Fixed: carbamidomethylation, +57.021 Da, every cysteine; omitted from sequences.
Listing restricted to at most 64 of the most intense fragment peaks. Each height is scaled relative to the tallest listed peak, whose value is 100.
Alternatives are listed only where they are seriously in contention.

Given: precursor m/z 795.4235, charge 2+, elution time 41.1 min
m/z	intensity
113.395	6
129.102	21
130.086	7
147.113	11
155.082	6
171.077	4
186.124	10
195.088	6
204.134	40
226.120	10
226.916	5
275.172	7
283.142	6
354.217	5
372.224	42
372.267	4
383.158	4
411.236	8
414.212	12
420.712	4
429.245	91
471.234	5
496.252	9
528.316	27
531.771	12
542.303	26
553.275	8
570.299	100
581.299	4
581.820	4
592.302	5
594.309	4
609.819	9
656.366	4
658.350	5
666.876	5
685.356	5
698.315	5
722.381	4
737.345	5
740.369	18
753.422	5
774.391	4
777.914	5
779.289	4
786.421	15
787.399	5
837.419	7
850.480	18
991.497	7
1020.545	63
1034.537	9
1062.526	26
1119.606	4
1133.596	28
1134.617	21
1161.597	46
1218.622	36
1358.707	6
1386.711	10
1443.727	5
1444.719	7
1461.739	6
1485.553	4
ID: AGERGVP[Oxidation]GPPGAVGPAGK, 75%; alternatively other, 25%
Precursor neutral mass: 1588.832 Da
Ion assignments: y1 at 147.113, y2 at 204.134, y3 at 275.172, y4 at 372.224, y5 at 429.245, y6 at 528.316, y8 at 656.366, y9 at 753.422, y10 at 850.480, y12 at 1020.545, y13 at 1119.606, y15^2+ at 666.876, b4 at 414.212, b5 at 471.234, b6 at 570.299, b8 at 740.369, b9 at 837.419, b11 at 991.497, b11^2+ at 496.252, b12 at 1062.526, b12^2+ at 531.771, b13 at 1161.597, b13^2+ at 581.299, b14 at 1218.622, b14^2+ at 609.819, b15^2+ at 658.350, b16 at 1386.711, b17 at 1443.727, b17^2+ at 722.381, y1-H2O at 129.102, y1-NH3 at 130.086, y2-H2O at 186.124, b6-NH3 at 553.275, b16-NH3^2+ at 685.356, a6 at 542.303, a12 at 1034.537, p-H2O^2+ at 786.421, internal GP at 155.082, internal P[Oxidation]G at 171.077, internal PGA at 226.120, internal GPAG at 283.142, b17 iso1 at 1444.719

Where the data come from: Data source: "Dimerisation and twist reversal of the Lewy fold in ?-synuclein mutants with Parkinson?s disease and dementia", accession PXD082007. Organism(s): Homo sapiens. The protease used was trypsin. The fragmentation method was HCD.